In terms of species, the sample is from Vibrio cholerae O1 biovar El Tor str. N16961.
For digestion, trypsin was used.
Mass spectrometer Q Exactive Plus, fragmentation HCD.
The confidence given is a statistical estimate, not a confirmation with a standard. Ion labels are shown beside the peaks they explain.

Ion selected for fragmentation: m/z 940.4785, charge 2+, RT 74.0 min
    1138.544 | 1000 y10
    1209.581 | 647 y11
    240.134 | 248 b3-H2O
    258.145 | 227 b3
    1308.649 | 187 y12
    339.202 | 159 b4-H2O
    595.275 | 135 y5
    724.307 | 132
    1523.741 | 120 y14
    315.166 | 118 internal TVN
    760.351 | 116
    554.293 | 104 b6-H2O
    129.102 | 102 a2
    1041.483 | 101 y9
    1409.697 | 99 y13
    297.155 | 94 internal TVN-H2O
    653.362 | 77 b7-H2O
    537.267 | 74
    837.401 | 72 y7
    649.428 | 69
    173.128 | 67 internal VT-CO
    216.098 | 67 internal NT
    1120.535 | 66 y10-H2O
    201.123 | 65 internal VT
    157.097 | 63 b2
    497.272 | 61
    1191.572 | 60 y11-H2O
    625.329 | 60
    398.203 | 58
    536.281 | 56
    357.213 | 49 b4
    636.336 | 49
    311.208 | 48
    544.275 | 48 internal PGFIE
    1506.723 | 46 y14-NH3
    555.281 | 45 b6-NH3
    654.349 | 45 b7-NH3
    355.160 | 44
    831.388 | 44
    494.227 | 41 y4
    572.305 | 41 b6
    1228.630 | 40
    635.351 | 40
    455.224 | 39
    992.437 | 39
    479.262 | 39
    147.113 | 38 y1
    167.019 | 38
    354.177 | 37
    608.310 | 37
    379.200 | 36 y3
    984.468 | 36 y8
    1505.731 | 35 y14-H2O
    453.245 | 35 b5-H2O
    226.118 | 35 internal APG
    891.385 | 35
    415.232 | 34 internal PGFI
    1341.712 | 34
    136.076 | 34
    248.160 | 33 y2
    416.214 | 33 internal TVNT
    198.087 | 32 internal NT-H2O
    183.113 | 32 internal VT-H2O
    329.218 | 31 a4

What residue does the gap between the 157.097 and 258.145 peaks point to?
Taking the difference yields 101.048, in agreement with threonine (T), residue mass 101.048.

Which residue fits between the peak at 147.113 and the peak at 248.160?
Observed 101.047, residue mass 101.048, matched to threonine (T).

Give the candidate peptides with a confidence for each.
1) GVTVNTVAPGFIETDMTK, almost certain, 99%